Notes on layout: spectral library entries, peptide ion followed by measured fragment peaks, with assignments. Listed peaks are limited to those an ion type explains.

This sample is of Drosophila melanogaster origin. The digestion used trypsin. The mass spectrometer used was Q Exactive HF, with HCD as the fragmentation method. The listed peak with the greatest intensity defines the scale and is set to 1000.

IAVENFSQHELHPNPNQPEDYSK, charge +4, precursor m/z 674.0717
185.129,495 b2
212.105,251 internal PN
234.147,149 y2
244.094,124 internal EN
340.162,81 internal PNQ
342.130,150 internal PED
343.163,164 internal VEN
397.211,252 y3
512.231,121 y4
539.251,233 y9^2+
644.801,197 y11^2+
645.306,252 y11^2+ isotope
681.287,105 internal PNQPED
738.335,1000 y6
834.373,104 y14^2+
849.377,151 y7-NH3
860.740,165 y22^3+
866.406,161 y7
872.404,345 b8-NH3
902.921,204 y15^2+
914.431,95 b16^2+
980.438,98 y8
1010.466,331 y17^2+
1077.488,978 y9
1083.991,215 y18^2+
1141.023,206 y19^2+
1155.559,176 b10
1191.515,160 y10
1197.034,116 y20-NH3^2+
1205.536,156 y20^2+
1221.563,211 b21-H2O^2+
1288.574,388 y11
Confidence: 99%

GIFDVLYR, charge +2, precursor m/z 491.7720
72.082,135 immonium V
86.097,502 immonium L/I
120.081,618 immonium F
136.076,53 immonium Y
143.118,1000 a2
171.113,174 b2
175.119,169 y1
215.102,23 internal DV
235.107,93 internal FD-CO
263.101,136 internal FD
321.155,71 y2-NH3
338.183,96 y2
362.169,43 internal FDV
434.240,30 y3-NH3
451.267,267 y3
550.335,461 y4
665.362,496 y5
812.429,632 y6
Confidence: 99%